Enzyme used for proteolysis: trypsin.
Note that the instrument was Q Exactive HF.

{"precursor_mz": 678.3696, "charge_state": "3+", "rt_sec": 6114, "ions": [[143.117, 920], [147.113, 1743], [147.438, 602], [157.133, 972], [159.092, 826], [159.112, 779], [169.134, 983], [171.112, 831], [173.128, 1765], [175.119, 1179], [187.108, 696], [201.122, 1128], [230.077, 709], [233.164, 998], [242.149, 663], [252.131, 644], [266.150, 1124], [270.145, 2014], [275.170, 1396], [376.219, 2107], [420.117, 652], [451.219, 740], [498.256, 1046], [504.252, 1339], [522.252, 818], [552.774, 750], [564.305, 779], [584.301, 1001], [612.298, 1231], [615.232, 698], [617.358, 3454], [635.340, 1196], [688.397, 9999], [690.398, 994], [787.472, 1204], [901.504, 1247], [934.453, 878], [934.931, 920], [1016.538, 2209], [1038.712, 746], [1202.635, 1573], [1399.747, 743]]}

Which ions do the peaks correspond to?
y1 +K at 147.113 | y3 +GA at 275.170 | y4 +T at 376.219 | y6 +LQ at 617.358 | y7 +A at 688.397 | y8 +V at 787.472 | y9 +N at 901.504 | y10 +D at 1016.538 | y12 +SV at 1202.635 | b2 +IS at 201.122 | b5 +SLY at 564.305 | b6 +A at 635.340 | b3-18 at 270.145 | a2 at 173.128 | internal VA-28 at 143.117 | internal VS-28 at 159.112 | internal VA at 171.112 | internal VS at 187.108 | internal DN at 230.077 | internal LQ at 242.149 | internal SSLY at 451.219 | internal PVSVD at 498.256 | internal PVSVDN at 612.298

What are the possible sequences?
- ISSLYAPVSVDNVALQTGAK (0.99)

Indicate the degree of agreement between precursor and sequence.
m/z (calc) = 678.3686; error = +1.4 ppm.

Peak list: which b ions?
b2, b5 and b6.